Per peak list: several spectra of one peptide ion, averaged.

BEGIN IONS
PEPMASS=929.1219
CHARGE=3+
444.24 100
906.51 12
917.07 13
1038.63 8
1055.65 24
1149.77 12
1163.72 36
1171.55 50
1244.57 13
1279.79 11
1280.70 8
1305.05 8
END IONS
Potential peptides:
1. [iTRAQ8plex]-GNEMAEVLMDFPQLTM[Oxidation]TLPDGR 55%
2. other 45%
Fragment assignments:
444.24 y4
906.51 y8
1244.57 y11 +PQL
1279.79 b9
1171.55 b18++
1055.65 b16-H2O++
1280.70 b9 isotope

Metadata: The biological material was derived from Arabidopsis thaliana. Fragment ions were generated by CID. Low-resolution MS/MS; allow 0.5 m/z on fragment masses.